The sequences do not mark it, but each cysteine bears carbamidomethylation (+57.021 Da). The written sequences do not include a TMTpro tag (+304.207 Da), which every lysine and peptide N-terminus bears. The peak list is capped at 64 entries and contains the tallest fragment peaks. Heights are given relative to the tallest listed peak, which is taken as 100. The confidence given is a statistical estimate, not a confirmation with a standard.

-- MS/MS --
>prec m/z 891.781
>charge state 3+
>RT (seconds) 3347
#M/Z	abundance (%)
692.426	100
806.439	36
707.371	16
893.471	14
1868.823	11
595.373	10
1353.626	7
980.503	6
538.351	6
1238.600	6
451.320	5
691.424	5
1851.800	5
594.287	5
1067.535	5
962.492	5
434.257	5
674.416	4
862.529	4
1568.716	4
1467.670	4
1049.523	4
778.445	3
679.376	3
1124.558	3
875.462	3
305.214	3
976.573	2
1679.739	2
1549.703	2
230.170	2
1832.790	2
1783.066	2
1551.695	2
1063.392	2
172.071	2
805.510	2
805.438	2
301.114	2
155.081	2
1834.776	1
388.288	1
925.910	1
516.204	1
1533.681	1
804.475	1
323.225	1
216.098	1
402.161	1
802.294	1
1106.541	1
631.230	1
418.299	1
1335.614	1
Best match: ECLVSSSGNDNTENGLPGSK (0.99)
Modified residues: only the fixed ones
Calculated mass: 2672.3209 Da
Bonds covered: 19 of 19
Source protein: Sodium channel regulatory subunit beta-4 (Scn4b, Q7M730)
Location: 200-219
Species: Rattus norvegicus
Measured neutral mass: 2672.321 Da
Residues the ladder does not order: none
What each peak is: 155.081 = internal-PG; 172.071 = internal-GN; 216.098 = internal-NT; 301.114 = internal-ENG; 305.214 = cleaved tag; 402.161 = internal-TENG; 434.257 = b1; 451.320 = y1; 538.351 = y2; 594.287 = b2; 595.373 = y3; 674.416 = y4-H2O; 679.376 = a3; 692.426 = y4; 707.371 = b3; 778.445 = a4; 805.510 = y5; 806.439 = b4; 862.529 = y6; 875.462 = b5-H2O; 893.471 = b5; 962.492 = b6-H2O; 976.573 = y7; 980.503 = b6; 1049.523 = b7-H2O; 1067.535 = b7; 1106.541 = b8-H2O; 1124.558 = b8; 1238.600 = b9; 1335.614 = b10-H2O; 1353.626 = b10; 1467.670 = b11; 1551.695 = b12-NH3; 1568.716 = b12; 1679.739 = b13-H2O; 1851.800 = b15-NH3; 1868.823 = b15

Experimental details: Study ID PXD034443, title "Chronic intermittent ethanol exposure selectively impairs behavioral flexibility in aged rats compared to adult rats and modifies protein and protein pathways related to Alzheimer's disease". The sample comes from Rattus norvegicus. Conditions of this sample: material: hippocampus; time: young adult (8 weeks old at start); tmt mix: ethanol gavage and water gavage rats; fraction: 18. Proteins were digested with trypsin. Which instrument? Q Exactive HF.